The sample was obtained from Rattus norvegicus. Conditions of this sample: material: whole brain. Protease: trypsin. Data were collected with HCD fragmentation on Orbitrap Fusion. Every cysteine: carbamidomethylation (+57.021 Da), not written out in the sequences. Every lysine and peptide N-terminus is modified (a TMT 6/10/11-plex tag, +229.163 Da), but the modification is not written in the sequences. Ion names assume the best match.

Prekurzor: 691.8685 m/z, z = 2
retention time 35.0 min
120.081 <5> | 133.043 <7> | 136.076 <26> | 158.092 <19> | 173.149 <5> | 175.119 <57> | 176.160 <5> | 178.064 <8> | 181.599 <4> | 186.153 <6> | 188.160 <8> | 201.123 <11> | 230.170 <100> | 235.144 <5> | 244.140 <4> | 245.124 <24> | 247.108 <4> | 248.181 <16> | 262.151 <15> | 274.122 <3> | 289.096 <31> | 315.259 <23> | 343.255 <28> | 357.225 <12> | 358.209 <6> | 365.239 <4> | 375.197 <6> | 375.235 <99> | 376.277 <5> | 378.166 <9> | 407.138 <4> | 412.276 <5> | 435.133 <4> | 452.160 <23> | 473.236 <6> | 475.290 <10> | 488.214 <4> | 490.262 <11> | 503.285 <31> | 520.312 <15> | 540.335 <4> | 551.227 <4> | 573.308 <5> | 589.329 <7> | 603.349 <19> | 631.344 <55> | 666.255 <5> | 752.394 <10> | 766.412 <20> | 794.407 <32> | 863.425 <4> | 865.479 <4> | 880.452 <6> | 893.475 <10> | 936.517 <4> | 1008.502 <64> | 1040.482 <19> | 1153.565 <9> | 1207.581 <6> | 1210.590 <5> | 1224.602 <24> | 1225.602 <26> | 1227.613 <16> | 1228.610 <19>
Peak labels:
y(1): 175.12
y(2): 262.15
y(3): 375.24
y(4): 490.26
y(5): 589.33
y(6): 752.39
y(7): 880.45
y(8): 1040.48
b(1): 343.26
b(2): 503.29
b(3): 631.34
b(4): 794.41
b(5): 893.48
b(6): 1008.50
y(1)-NH3: 158.09
y(2)-H2O: 244.14
y(2)-NH3: 245.12
y(3)-H2O: 357.23
y(3)-NH3: 358.21
y(4)-NH3: 473.24
y(7)-NH3: 863.43
a(1): 315.26
a(2): 475.29
a(3): 603.35
a(4): 766.41
a(5): 865.48
int(IS): 201.12
int(CQ): 289.10
int(YVD): 378.17
int(CQY): 452.16
int(CQYV): 551.23
imm(C(cam)): 133.04
imm(Y): 136.08
whole tag: 230.17
Possible sequences: {"LCQYVDISR": "99%"}
Chemical formula: C57[13C]4H100N15[15N]O18S
Calculated mass: 1381.7227 Da
Share of listed intensity explained: 77%
Backbone bonds with an ion: 8 of 8
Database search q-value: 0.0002
Residues the ladder does not order: none